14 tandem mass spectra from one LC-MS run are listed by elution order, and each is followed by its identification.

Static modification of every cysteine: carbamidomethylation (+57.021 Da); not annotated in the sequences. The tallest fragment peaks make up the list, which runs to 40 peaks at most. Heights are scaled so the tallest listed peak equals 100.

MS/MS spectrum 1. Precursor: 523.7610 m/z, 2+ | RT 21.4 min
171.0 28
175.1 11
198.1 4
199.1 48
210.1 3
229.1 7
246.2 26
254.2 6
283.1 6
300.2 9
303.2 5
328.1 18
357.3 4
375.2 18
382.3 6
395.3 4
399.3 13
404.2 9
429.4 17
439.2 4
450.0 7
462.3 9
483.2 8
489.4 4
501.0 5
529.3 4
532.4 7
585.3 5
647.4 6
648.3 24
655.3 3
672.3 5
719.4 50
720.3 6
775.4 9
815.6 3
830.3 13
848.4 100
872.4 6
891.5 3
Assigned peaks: a(2) (171.0); y(1) (175.1); b(2) (199.1); y(2)-NH3 (229.1); y(2) (246.2); a(3) (300.2); b(3) (328.1); y(3)-H2O (357.3); y(3) (375.2); b(4) (399.3); y(4) (462.3); b(6) (585.3); y(6) (648.3); b(7)-NH3 (655.3); b(7) (672.3); y(7) (719.4); y(7) 13C (720.3); y(8)-H2O (830.3); y(8) (848.4); b(9) (872.4)
Peptide matches:
#1 VVEAEGSEAR [almost certain]
Chemical formula: C42H71N13O18; Neutral mass: 1045.507 Da

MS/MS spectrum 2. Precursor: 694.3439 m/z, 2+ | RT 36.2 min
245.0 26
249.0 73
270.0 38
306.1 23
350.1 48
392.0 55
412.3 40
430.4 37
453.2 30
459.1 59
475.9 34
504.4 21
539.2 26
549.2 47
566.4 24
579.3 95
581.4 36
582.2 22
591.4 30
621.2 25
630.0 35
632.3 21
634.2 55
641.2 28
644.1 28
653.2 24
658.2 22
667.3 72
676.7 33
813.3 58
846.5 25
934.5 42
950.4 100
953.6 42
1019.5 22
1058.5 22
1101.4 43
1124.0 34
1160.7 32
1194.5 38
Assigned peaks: y(3) (392.0); y(7)(2+) (475.9); y(5) (653.2); y(6) (813.3); y(7) (950.4); y(9) (1160.7)
Peptide matches:
#1 VKPIHCFNCGR [highly likely]
Chemical formula: C59H94N20O15S2; Neutral mass: 1386.673 Da

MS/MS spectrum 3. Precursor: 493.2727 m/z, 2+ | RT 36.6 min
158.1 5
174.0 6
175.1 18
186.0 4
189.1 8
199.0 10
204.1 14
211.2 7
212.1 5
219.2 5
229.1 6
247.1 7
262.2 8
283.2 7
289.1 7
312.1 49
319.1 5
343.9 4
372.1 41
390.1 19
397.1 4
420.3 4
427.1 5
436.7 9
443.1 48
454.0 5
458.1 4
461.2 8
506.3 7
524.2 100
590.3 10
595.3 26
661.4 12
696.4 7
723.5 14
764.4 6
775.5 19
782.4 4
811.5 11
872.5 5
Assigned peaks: y(2) (204.1); b(2) (211.2); y(4) (420.3); y(9)(2+) (436.7); y(6) (590.3); y(7) (661.4); b(8)-H2O (764.4); y(8) (775.5); b(8) (782.4); a(9) (811.5); y(9) (872.5)
Peptide matches:
#1 IPNAVASEGK [highly likely]
Chemical formula: C42H72N12O15; Neutral mass: 984.531 Da

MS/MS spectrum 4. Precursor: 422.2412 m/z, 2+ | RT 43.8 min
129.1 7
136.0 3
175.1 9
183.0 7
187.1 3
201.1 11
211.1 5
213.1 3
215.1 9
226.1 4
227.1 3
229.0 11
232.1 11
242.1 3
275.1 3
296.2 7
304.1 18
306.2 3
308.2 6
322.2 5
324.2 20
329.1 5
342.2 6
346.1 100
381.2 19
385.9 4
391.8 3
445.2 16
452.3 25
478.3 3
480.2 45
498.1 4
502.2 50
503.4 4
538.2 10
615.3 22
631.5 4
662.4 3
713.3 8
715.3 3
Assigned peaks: y(1) (175.1); a(2) (201.1); b(2)-H2O (211.1); y(2)-NH3 (215.1); b(2) (229.0); y(2) (232.1); y(6)(2+) (308.2); b(3)-H2O (324.2); y(3)-NH3 (329.1); b(3) (342.2); y(3) (346.1); b(4)-H2O (381.2); y(4) (445.2); b(5)-H2O (480.2); b(5) (498.1); y(5) (502.2); y(5) 13C (503.4); y(6) (615.3)
Peptide matches:
#1 EVLGVNGR [almost certain]
Chemical formula: C35H62N12O12; Neutral mass: 842.468 Da

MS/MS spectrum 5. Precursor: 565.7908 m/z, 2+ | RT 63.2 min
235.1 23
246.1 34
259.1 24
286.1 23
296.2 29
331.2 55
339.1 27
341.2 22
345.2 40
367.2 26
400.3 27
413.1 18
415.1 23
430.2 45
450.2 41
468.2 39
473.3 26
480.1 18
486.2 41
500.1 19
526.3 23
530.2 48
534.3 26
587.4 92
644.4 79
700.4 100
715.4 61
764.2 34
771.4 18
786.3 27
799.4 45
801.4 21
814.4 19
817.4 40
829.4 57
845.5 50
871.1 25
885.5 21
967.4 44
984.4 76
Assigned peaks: y(2) (246.1); y(3) (345.2); b(4)-H2O (413.1); y(7)(2+) (415.1); y(4) (473.3); y(5) (587.4); y(6) (700.4); b(7) (786.3); y(7) (829.4); b(8) (885.5); b(9)-NH3 (967.4); b(9) (984.4)
Peptide matches:
#1 GDEELNQVVK [almost certain]
Chemical formula: C47H79N13O19; Neutral mass: 1129.567 Da

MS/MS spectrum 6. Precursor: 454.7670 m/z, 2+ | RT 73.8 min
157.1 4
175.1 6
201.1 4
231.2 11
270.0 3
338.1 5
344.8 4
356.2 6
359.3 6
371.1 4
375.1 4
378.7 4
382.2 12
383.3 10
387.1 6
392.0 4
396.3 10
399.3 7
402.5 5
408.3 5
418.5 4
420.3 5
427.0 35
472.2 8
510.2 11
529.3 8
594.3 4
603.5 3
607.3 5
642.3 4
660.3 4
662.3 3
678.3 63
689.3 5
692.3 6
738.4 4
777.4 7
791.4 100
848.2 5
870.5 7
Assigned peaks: b(2) (201.1); y(2) (231.2); b(8)(2+) (396.3); y(4) (399.3); b(5) (510.2); b(7)-H2O (660.3); b(7) (678.3); y(8)-H2O (777.4); b(8) (791.4)
Peptide matches:
#1 ISTHAPAIV [almost certain]
Chemical formula: C41H69N11O12; Neutral mass: 907.519 Da

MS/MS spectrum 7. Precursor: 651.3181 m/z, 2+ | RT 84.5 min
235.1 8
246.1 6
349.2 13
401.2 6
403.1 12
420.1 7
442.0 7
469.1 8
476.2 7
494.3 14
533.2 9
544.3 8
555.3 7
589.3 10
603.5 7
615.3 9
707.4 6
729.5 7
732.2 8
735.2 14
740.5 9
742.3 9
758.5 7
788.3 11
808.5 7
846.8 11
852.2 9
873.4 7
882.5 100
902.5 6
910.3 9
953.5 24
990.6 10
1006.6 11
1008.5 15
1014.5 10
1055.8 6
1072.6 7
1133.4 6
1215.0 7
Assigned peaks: b(3) (349.2); b(4)-NH3 (403.1); b(4) (420.1); y(7)(2+) (442.0); y(4)-H2O (476.2); y(4) (494.3); b(7) (808.5); y(7) (882.5); y(8) (953.5); b(9)-H2O (990.6); b(9) (1008.5)
Peptide matches:
#1 YGQAPQYAEFK [highly likely]
Chemical formula: C61H84N14O18; Neutral mass: 1300.622 Da

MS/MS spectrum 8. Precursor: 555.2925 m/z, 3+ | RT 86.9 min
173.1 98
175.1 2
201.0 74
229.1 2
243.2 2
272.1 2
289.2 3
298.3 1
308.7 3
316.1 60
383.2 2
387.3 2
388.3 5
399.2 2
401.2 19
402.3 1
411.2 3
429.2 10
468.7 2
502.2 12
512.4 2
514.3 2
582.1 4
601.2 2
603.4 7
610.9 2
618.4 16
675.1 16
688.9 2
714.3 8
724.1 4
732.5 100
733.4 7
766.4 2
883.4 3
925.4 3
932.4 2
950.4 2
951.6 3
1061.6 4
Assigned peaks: a(2) (173.1); b(2) (201.0); y(2)-NH3 (272.1); y(2) (289.2); b(3) (316.1); y(3) (388.3); a(4) (401.2); b(4)-H2O (411.2); b(4) (429.2); y(4) (502.2); b(10)(2+) (582.1); y(5) (603.4); y(10)(2+) (618.4); y(11)(2+) (675.1); b(6) (714.3); y(12)(2+) (732.5); y(8)-H2O (932.4); y(8) (950.4); b(9) (1061.6)
Peptide matches:
#1 SLDIERPSYTNVNR [highly likely]
Chemical formula: C70H114N22O25; Neutral mass: 1662.856 Da

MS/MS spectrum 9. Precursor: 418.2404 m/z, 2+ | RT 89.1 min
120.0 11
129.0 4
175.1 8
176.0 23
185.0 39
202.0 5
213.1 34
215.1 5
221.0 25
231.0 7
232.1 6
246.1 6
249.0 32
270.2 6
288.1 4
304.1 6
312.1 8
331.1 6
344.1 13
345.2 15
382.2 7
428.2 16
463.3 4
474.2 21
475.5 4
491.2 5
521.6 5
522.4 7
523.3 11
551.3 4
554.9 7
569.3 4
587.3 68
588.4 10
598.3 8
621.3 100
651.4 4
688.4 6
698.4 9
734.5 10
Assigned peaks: y(1) (175.1); a(2) (221.0); b(2)-H2O (231.0); y(2) (246.1); b(2) (249.0); b(3)-H2O (344.1); y(3) (345.2); y(4) (474.2); b(4) (491.2); y(5)-H2O (569.3); y(5) (587.3); y(5) 13C (588.4); y(6) (688.4)
Peptide matches:
#1 FTLEVAR [almost certain]
Chemical formula: C38H62N10O11; Neutral mass: 834.466 Da

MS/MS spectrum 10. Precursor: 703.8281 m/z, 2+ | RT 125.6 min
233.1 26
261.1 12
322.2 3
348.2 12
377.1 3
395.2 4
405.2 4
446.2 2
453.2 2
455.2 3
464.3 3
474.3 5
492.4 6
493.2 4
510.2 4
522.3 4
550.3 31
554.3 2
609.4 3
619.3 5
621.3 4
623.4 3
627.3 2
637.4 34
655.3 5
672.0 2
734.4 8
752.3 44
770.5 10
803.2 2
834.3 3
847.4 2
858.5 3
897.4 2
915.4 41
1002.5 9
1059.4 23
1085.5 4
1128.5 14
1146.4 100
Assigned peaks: a(2) (233.1); b(2) (261.1); y(2) (322.2); b(3) (348.2); b(4) (405.2); y(3) (453.2); a(5) (464.3); b(5)-H2O (474.3); b(5) (492.4); y(4) (550.3); y(5)-H2O (619.3); a(6) (627.3); y(5) (637.4); b(6) (655.3); y(6)-H2O (734.4); y(6) (752.3); b(7) (770.5); y(7)-H2O (897.4); y(7) (915.4); y(8) (1002.5); y(9) (1059.4); b(10) (1085.5); y(10)-H2O (1128.5); y(10) (1146.4)
Peptide matches:
#1 FISGSYDSPMFR [almost certain]
Chemical formula: C64H91N15O19S; Neutral mass: 1405.642 Da

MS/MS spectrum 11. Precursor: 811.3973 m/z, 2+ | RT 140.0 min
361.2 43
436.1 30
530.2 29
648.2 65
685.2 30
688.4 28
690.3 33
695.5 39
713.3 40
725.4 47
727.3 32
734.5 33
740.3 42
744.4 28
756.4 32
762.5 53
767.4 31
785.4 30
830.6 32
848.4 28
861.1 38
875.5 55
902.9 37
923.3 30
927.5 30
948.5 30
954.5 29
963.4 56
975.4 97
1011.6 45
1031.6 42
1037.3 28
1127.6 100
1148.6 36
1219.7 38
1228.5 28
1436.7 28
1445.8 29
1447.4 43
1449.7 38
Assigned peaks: b(3) (361.2); y(7) (648.2); b(7)-NH3 (744.4); b(8) (875.5); b(10) (1031.6); y(12) (1148.6)
Peptide matches:
#1 TCVLSVTNVGDSDIAA [highly likely]
Chemical formula: C66H112N18O27S; Neutral mass: 1620.780 Da

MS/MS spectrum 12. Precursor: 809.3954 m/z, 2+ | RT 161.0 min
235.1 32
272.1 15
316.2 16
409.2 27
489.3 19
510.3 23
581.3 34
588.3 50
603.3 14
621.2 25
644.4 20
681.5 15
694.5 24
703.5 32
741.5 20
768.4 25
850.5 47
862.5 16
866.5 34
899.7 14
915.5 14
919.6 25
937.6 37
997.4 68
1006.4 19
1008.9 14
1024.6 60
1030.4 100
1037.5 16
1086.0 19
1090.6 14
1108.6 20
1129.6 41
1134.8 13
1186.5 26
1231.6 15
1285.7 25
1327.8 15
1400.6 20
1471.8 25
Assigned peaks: b(3) (316.2); y(5) (489.3); y(6) (588.3); b(6)-H2O (603.3); b(6) (621.2); y(7) (703.5); b(7) (768.4); y(8) (850.5); b(8) (915.5); y(9) (997.4); b(9) (1030.4); b(10) (1129.6); y(10) (1134.8); b(11) (1186.5); y(11) (1231.6); b(12) or y(12)-NH3 (1285.7); b(13) (1400.6); b(14) (1471.8)
Peptide matches:
#1 [Gln->pyro-Glu]-QFGAPHFFDVGVDAK [almost certain]
Chemical formula: C77H104N18O21; Neutral mass: 1616.776 Da

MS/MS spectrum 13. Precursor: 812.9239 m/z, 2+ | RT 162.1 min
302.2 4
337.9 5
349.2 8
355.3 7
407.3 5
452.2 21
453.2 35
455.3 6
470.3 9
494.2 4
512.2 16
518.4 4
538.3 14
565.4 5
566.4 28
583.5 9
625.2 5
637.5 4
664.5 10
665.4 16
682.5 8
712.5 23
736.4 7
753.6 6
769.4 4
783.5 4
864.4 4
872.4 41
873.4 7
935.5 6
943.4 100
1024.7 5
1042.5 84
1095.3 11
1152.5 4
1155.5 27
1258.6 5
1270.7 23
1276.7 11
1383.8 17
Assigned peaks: y(3) (349.2); b(3) (355.3); b(4)-H2O (452.2); b(4)-NH3 (453.2); b(4) (470.3); y(4)-H2O (494.2); y(4) (512.2); b(5)-H2O (565.4); b(5)-NH3 (566.4); b(5) (583.5); y(5) (625.2); b(6)-H2O (664.5); b(6)-NH3 (665.4); b(6) (682.5); y(6) (712.5); b(7)-NH3 (736.4); b(7) (753.6); y(7) (872.4); y(7) 13C (873.4); y(8) (943.4); y(9) (1042.5); y(10) (1155.5); b(11)-H2O (1258.6); y(11) (1270.7); b(11) (1276.7); y(12) (1383.8)
Peptide matches:
#1 QLLDIVACSLYSDK [almost certain]
Chemical formula: C71H117N17O24S; Neutral mass: 1623.833 Da

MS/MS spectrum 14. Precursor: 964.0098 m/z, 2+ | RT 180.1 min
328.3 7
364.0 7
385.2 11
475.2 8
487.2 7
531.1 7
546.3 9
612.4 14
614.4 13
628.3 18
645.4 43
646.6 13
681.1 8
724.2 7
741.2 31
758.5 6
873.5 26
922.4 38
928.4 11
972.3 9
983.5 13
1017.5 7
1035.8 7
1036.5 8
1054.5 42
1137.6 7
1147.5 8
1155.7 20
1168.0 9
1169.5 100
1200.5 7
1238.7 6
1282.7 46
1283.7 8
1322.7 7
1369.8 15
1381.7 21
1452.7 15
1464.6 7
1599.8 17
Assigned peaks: b(3) (328.3); b(4) (475.2); b(5) (546.3); b(6)-NH3 (628.3); b(6) (645.4); b(6) 13C (646.6); y(6) (681.1); b(7) (758.5); b(8) (873.5); y(9)-H2O (1036.5); y(9) (1054.5); y(10) (1169.5); y(11) (1282.7); y(11) 13C (1283.7); y(12) (1381.7); y(13) (1452.7); b(13) (1464.6); y(14) (1599.8)
Peptide matches:
#1 NNVFAVLDPLYFAQTSK [almost certain]
Chemical formula: C90H135N21O26; Neutral mass: 1926.005 Da

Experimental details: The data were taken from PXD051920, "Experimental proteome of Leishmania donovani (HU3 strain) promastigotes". Biological source: Leishmania donovani. Sample conditions: strain: HU3; material: promastigote cells; time: mid-logarithmic growth phase; medium: RPMI with 10% fetal bovine serum and hemin. The protease used was trypsin. MS used: LTQ Orbitrap Velos. Fragments were measured at unit resolution, so match them within 0.5 m/z.